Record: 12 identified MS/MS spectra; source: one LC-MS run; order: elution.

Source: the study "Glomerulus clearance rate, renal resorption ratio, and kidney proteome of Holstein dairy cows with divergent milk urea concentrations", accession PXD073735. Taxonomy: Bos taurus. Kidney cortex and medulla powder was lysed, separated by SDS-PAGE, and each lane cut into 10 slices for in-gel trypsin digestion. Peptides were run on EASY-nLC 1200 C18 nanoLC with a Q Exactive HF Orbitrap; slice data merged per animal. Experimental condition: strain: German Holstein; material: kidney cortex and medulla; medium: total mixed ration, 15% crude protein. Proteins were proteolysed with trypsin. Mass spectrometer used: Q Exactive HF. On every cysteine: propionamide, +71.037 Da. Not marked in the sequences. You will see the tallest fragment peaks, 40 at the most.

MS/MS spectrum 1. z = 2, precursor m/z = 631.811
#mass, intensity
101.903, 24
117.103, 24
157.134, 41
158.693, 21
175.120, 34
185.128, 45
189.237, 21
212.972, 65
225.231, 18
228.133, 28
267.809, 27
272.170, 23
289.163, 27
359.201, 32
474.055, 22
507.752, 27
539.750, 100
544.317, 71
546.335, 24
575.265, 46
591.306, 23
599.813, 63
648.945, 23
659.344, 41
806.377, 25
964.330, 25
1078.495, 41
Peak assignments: 175.120 is y1 +R, 272.170 is y2 +P, 359.201 is y3 +S, 544.317 is y5 +GK, 659.344 is y6 +D, 806.377 is y7 +M[Oxidation], 1078.495 is y10 +SAN, 539.750 is y10(2+), 575.265 is y11(2+) +A, 185.128 is b2 +IA, 507.752 is y10-CH4SO(2+), 157.134 is a2, 599.813 is parent-CH4SO(2+)
First choice: IASANM[Oxidation]DGKSPR
How sure: 0.99
Close rivals: -

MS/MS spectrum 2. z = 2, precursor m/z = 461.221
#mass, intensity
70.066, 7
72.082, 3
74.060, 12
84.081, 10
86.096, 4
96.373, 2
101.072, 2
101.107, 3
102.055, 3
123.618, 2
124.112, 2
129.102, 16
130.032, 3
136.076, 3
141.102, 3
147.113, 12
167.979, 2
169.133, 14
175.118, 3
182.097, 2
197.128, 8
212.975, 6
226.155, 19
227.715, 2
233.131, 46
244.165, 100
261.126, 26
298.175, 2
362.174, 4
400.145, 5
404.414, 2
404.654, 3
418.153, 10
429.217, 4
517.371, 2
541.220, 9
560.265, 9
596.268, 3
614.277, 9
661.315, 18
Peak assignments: 147.113 is y1 +K, 244.165 is y2 +P, 560.265 is y6, 661.315 is y7 +T, 261.126 is b2 +M[Oxidation]L, 362.174 is b3 +T, 129.102 is y1-H2O, 226.155 is y2-H2O, 197.128 is b2-CH4SO, 298.175 is b3-CH4SO, 614.277 is b7-CH4SO, 233.131 is a2, 70.066 is imm P, 74.060 is imm T, 84.081 is imm K-NH3, 86.096 is imm L/I, 101.107 is imm K
First choice: M[Oxidation]LTGSGDPK
How sure: 0.99
Close rivals: -

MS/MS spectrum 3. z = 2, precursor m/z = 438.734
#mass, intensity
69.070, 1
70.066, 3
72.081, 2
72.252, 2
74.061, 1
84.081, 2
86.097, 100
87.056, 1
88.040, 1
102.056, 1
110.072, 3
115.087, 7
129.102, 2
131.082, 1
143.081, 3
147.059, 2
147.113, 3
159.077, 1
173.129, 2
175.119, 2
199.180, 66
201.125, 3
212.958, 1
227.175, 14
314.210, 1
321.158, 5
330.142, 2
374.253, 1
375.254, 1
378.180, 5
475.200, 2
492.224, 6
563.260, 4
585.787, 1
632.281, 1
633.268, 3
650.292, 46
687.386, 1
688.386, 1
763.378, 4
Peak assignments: 147.113 is y1 +K, 321.158 is y2 +C, 378.180 is y3 +G, 492.224 is y4 +N, 563.260 is y5 +A, 650.292 is y6 +S, 763.378 is y7 +I, 227.175 is b2 +II, 314.210 is b3 +S, 129.102 is y1-H2O, 475.200 is y4-NH3, 632.281 is y6-H2O, 633.268 is y6-NH3, 199.180 is a2, 131.082 is SA-CO internal, 159.077 is SA internal, 173.129 is IS-CO internal, 201.125 is IS internal, 330.142 is SANG internal, 84.081 is imm K-NH3, 86.097 is imm L/I, 87.056 is imm N
First choice: IISANGCK
How sure: 0.99
Close rivals: -

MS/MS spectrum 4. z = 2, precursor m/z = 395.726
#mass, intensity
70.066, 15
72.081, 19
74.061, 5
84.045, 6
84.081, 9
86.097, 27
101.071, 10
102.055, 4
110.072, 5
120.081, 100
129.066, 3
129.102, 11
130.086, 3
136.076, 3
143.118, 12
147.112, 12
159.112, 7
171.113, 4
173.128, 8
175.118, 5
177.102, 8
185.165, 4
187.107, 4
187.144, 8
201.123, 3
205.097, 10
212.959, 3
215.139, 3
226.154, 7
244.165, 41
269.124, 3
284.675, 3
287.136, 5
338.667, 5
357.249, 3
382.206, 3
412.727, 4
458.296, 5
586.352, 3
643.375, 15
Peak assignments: 147.112 is y1 +K, 244.165 is y2 +P, 357.249 is y3 +L, 458.296 is y4 +T, 586.352 is y5 +Q, 643.375 is y6 +G, 205.097 is b2 +FG, 129.102 is y1-H2O, 130.086 is y1-NH3, 226.154 is y2-H2O, 284.675 is y5-H2O(2+), 177.102 is a2, 187.144 is TL-CO internal, 215.139 is TL internal, 269.124 is GQT-H2O internal, 287.136 is GQT internal, 70.066 is imm P, 74.061 is imm T, 84.045 is imm Q-NH3, 84.081 is imm K-NH3, 86.097 is imm L/I, 101.071 is imm Q, 120.081 is imm F
First choice: FGQTLPK
How sure: 0.99
Close rivals: -

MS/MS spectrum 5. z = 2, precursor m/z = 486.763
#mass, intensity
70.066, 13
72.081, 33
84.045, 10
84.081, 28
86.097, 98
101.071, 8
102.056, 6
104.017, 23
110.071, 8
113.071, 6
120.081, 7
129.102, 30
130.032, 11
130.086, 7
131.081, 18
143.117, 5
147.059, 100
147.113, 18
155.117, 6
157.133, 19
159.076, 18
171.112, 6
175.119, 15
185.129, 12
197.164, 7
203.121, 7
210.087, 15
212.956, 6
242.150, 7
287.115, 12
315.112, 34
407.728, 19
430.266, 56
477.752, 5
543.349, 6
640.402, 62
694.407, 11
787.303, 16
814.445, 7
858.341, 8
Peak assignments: 147.113 is y1 +K, 430.266 is y4 +PSV, 543.349 is y5 +L, 640.402 is y6 +P, 814.445 is y7 +C, 407.728 is y7(2+), 159.076 is b2 +GT, 129.102 is y1-H2O, 130.086 is y1-NH3, 315.112 is b3-H2O, 131.081 is a2, 477.752 is parent-H2O(2+), 70.066 is imm P, 72.081 is imm V, 84.081 is imm K-NH3, 86.097 is imm L/I
First choice: GTCPLPSVK
How sure: 0.99
Close rivals: -

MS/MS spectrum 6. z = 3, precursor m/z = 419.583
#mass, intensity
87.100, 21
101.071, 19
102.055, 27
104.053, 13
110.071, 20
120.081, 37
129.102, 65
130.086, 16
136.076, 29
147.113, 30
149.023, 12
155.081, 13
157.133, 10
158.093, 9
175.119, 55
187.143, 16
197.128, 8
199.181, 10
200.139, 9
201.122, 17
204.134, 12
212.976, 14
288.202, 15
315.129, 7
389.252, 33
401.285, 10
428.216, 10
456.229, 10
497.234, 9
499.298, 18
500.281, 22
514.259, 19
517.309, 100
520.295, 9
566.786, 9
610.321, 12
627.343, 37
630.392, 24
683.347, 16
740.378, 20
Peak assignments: 175.119 is y1 +R, 288.202 is y2 +L, 389.252 is y3 +T, 517.309 is y4 +Q, 630.392 is y5 +I, 200.139 is b2 +AK, 514.259 is b5 +ADQ, 627.343 is b6 +L, 158.093 is y1-NH3, 499.298 is y4-H2O, 500.281 is y4-NH3, 520.295 is y9-H2O(2+), 497.234 is b5-NH3, 610.321 is b6-NH3, 315.129 is ADQ internal, 428.216 is ADQL internal, 101.071 is imm Q
First choice: AKADQLIQTLR
How sure: 0.98
Close rivals: -

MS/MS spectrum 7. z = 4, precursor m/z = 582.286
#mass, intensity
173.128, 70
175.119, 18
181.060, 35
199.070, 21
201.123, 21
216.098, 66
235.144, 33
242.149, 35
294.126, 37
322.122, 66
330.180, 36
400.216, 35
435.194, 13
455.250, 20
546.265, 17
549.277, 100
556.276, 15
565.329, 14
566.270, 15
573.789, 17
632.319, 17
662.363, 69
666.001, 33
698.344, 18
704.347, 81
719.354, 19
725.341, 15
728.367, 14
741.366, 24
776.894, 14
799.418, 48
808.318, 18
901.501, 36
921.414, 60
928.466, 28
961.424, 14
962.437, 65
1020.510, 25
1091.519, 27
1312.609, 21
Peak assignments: 175.119 is y1 +R, 549.277 is y5, 662.363 is y6 +L, 799.418 is y7 +H, 400.216 is y7(2+), 928.466 is y8 +E, 1091.519 is y9 +Y, 546.265 is y9(2+), 728.367 is y13(2+), 776.894 is y14(2+) +P, 632.319 is y17(3+) +ADR, 666.001 is y18(3+) +T, 704.347 is y19(3+) +D, 216.098 is b2 +SQ, 719.354 is y13-H2O(2+), 199.070 is b2-NH3
First choice: SQDTADRPPPAVYEHLGYGPR
How sure: 0.99
Close rivals: -

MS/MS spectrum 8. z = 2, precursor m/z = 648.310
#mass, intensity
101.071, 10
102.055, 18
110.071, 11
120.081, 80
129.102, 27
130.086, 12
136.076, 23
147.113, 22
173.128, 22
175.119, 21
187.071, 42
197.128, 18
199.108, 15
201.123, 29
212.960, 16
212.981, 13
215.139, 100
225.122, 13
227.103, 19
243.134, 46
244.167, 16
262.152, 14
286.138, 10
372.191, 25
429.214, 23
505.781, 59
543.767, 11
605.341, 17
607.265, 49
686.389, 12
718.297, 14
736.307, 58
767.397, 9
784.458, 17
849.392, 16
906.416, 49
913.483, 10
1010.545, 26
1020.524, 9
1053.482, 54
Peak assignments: 175.119 is y1 +R, 262.152 is y2 +S, 607.265 is y5 +SEE, 736.307 is y6 +E, 849.392 is y7 +L, 906.416 is y8 +G, 1053.482 is y9 +F, 243.134 is b2 +EI, 718.297 is y6-H2O, 225.122 is b2-H2O, 372.191 is b3-H2O, 429.214 is b4-H2O, 102.055 is a1, 215.139 is a2, 120.081 is imm F
First choice: EIFGLESEESR
How sure: 0.99
Close rivals: -

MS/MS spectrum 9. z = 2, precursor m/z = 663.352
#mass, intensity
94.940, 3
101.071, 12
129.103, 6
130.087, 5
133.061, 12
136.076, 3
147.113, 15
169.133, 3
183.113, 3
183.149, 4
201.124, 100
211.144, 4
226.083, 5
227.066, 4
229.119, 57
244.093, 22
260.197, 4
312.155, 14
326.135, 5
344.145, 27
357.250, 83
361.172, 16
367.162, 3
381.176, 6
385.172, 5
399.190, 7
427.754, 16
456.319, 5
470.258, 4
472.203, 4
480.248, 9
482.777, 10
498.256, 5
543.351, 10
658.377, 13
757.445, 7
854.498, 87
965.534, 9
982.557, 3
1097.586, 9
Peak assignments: 147.113 is y1 +K, 260.197 is y2 +L, 357.250 is y3 +P, 456.319 is y4 +V, 543.351 is y5 +S, 658.377 is y6 +D, 757.445 is y7 +V, 854.498 is y8 +P, 427.754 is y8(2+), 982.557 is y9 +Q, 1097.586 is y10 +D, 229.119 is b2 +DL, 344.145 is b3 +D, 472.203 is b4 +Q, 129.103 is y1-H2O, 130.087 is y1-NH3, 965.534 is y9-NH3, 482.777 is y9-H2O(2+), 326.135 is b3-H2O, 201.124 is a2, 183.149 is PL-CO internal, 211.144 is PL internal, 244.093 is DQ internal, 312.155 is PVD internal, 399.190 is PVDS internal, 498.256 is PVDSV internal, 101.071 is imm Q
First choice: DLDQPVDSVPLK
How sure: 0.99
Close rivals: -

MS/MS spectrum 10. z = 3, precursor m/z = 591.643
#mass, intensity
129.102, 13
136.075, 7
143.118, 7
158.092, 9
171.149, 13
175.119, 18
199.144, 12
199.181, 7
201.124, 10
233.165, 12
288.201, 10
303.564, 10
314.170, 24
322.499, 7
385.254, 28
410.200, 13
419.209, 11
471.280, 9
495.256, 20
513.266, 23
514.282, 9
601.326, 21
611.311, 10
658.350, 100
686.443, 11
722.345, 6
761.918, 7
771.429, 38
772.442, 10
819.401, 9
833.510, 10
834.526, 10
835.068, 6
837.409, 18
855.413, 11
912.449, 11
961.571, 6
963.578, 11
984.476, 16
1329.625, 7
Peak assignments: 175.119 is y1 +R, 288.201 is y2 +I, 385.254 is y3 +P, 601.326 is y5 +SE, 658.350 is y6 +G, 771.429 is y7 +L, 513.266 is b6, 855.413 is b10, 158.092 is y1-NH3, 495.256 is b6-H2O, 837.409 is b10-H2O, 984.476 is b11-H2O
First choice: TPAGSVPGTSFLGSEPIR
How sure: 0.90
Close rivals: -

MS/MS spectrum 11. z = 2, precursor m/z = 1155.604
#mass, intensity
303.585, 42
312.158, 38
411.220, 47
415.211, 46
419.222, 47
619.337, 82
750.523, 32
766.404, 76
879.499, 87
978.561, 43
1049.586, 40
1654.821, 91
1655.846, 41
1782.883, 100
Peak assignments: 419.222 is y4, 619.337 is y6 +SL, 766.404 is y7 +F, 879.499 is y8 +I, 978.561 is y9 +V, 1049.586 is y10 +A, 1654.821 is y16, 1782.883 is y18 +GA, 415.211 is b4
First choice: VVDTLGAGDTFNAAVIFSLSQGK
How sure: 0.90
Close rivals: -

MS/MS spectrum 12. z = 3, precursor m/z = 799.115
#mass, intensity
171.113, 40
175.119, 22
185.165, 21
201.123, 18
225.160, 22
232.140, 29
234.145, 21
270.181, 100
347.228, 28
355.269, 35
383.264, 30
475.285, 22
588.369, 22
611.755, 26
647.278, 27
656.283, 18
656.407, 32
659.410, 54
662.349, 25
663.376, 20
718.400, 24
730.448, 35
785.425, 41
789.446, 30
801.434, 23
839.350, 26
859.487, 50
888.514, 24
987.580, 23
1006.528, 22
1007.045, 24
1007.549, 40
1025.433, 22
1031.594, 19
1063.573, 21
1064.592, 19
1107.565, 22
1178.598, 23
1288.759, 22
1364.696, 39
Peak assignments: 234.145 is y2 +SK, 347.228 is y3 +L, 475.285 is y4 +Q, 588.369 is y5 +L, 659.410 is y6 +A, 730.448 is y7 +A, 859.487 is y8 +E, 1006.528 is y9 +M[Oxidation], 1107.565 is y10 +T, 1178.598 is y11 +A, 1364.696 is y13 +SV, 1007.045 is y19(2+), 1063.573 is y20(2+) +I, 171.113 is b2 +LG, 270.181 is b3 +V, 383.264 is b4 +I, 1288.759 is b13, 355.269 is a4, 201.123 is LS internal, 1007.549 is y19(2+) 13C
First choice: LGVIIDLAHVSVATM[Oxidation]EAALQLSK
How sure: 0.99
Close rivals: -